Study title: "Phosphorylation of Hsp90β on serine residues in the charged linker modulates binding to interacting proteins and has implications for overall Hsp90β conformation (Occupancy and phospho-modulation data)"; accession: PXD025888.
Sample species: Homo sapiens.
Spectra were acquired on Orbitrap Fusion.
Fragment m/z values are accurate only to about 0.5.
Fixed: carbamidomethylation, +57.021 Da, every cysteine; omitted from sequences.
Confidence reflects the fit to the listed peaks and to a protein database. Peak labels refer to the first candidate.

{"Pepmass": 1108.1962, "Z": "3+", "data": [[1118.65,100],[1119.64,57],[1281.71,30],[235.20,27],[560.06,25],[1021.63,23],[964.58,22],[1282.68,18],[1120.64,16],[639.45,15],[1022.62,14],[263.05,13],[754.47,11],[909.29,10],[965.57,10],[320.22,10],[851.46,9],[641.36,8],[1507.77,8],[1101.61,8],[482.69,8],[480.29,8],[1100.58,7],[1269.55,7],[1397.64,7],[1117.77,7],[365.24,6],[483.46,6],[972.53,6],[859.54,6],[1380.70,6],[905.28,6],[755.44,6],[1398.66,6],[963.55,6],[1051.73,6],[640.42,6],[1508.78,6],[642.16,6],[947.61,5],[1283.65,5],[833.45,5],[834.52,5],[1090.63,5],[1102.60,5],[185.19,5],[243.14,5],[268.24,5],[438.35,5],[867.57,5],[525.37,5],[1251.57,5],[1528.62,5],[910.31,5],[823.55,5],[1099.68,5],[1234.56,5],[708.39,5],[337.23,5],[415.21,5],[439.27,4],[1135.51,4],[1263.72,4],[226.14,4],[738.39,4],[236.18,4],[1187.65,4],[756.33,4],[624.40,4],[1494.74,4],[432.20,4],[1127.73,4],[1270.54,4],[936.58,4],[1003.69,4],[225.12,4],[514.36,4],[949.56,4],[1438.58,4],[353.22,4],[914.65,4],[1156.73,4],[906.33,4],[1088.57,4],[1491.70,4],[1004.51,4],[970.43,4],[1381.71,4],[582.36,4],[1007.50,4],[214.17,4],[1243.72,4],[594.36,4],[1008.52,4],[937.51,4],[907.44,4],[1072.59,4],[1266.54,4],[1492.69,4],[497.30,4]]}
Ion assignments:
268.24: y2
438.35: y4
525.37: y5
639.45: y6
754.47: y7
867.57: y8
964.58: y9
1021.63: y10
1118.65: y11
560.06: y11++
1281.71: y12
1494.74: y14
320.22: b3
582.36: b5
970.43: b8
1269.55: b10
1397.64: b11
1528.62: b12
1101.61: y11-NH3
1263.72: y12-H2O
1251.57: b10-H2O
235.20: a2
263.05: b2 or y5++
641.36: a6 or y12++
640.42: y6 isotope
755.44: y7 isotope
965.57: y9 isotope
1022.62: y10 isotope
1102.60: y11-NH3 isotope
1119.64: y11 isotope
1270.54: b10 isotope
1282.68: y12 isotope
1398.66: b11 isotope
Sequence: YVGFDSWDK(+8.01)YQMGDQNVYPGPIDNSGLLK(+8.01) [99%]
Modified residues: a heavy SILAC label on K9 and a heavy SILAC label on K29 | Elemental formula: C138[13C]12H216N32[15N]4O47S | Error: +1.3 ppm | Matched intensity: 58% | Backbone bonds with an ion: 17 of 28 | Source protein: Ubiquitin carboxyl-terminal hydrolase 15 (USP15, Q9Y4E8) | Species: Homo sapiens